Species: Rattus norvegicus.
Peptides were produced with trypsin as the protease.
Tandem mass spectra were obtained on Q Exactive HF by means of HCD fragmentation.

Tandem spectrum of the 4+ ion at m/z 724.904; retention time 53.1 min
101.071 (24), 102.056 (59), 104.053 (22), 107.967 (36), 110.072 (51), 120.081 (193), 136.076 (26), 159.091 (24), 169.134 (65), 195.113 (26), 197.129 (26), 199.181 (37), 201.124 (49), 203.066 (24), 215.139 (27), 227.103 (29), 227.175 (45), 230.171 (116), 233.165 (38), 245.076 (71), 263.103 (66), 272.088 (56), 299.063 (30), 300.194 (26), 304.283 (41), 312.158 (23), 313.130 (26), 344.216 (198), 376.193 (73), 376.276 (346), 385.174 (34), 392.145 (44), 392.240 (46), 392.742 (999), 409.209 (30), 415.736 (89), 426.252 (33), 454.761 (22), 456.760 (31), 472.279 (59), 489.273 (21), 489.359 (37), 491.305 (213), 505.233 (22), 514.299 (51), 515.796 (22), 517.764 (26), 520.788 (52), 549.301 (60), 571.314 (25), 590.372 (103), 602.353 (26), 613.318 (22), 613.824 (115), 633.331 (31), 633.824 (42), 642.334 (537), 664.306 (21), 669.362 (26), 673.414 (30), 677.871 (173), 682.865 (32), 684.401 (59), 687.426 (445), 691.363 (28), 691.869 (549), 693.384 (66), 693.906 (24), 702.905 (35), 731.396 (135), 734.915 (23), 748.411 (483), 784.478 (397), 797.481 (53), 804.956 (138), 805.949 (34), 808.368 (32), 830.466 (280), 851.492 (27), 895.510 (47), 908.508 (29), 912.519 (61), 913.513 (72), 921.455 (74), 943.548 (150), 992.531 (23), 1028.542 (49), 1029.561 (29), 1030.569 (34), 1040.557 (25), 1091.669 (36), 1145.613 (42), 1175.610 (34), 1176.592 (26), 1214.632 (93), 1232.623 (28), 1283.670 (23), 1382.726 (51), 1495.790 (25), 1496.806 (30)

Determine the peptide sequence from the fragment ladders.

At charge 4+, a precursor m/z of 724.904 gives a neutral mass of 2895.587 Da.

y series, C-terminal residue first, counted from water plus a proton (19.018):
y1 376.276: +357.258 = K(+229.16)
y2 491.305: +115.029 = D
y3 590.372: +99.067 = V
y4 687.426: +97.054 = P
y5 784.478: +97.052 = P
y6 913.513: +129.035 = E
y7 1028.542: +115.029 = D
y8 1175.610: +147.068 = F
Last y ion to MH+: 1720.98 = an unread stretch

Beginning at a proton (1.007), read the b ions from the N-terminus:
b2 514.299: +513.292 = a gap that fits F + H, after taking off the terminal +229.16 (order open)
b3 571.314: +57.015 = G
b4 684.401: +113.087 = L/I
b5 797.481: +113.080 = L/I
b6 912.519: +115.038 = D
b 1283.670: +371.151 = an unread stretch
b 1382.726: +99.056 = V
b 1495.790: +113.064 = L/I

b 1495.790 plus y 1175.610 differs from the neutral mass plus two protons by 226.20 = an unread stretch

What the steps support is [513.292 Da]GLLD[371.151 Da]VL[226.20 Da]FDEPPVDK[+229.1629]; they leave the rest open. Each L may be isoleucine.

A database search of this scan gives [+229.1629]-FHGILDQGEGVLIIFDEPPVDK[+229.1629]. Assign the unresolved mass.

513.292 Da is [+229.1629]-FH, whose residues add up to 513.290.
371.151 Da is QGEG, whose residues add up to 371.144.
226.20 Da is II, whose residues add up to 226.168.
Whole peptide: calculated 2895.579 Da, measured 2895.587.

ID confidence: almost certain
Annotation:
- imm(Q), 101.071
- imm(E), 102.056
- imm(H), 110.072
- imm(F), 120.081
- PV-CO internal, 169.134
- PP internal, 195.113
- PV internal, 197.129
- IL-CO internal, 199.181
- EP internal, 227.103
- IL internal, 227.175
- tag ion, 230.171
- DE internal, 245.076
- FD internal, 263.103
- PVD internal, 312.158
- y4++, 344.216
- y1, 376.276
- FDE internal, 392.145
- y5++, 392.742
- PPVD internal, 409.209
- b6++, 456.760
- IIFD internal, 489.273
- y2, 491.305
- IFDE internal, 505.233
- b2, 514.299
- b7++, 520.788
- b8++, 549.301
- b3, 571.314
- y3, 590.372
- b9++, 613.824
- b10-H2O++, 633.331
- b10-NH3++, 633.824
- b10++, 642.334
- b11-H2O++, 682.865
- b4, 684.401
- y4, 687.426
- b11++, 691.869
- b12++, 748.411
- y5, 784.478
- b5, 797.481
- b13++, 804.956
- y6-H2O, 895.510
- b6, 912.519
- y6, 913.513
- b16++, 992.531
- y7, 1028.542
- b7, 1040.557
- b19-NH3++, 1145.613
- y8, 1175.610
- b10, 1283.670
- b11, 1382.726
- b12, 1495.790
- b12 M+1, 1496.806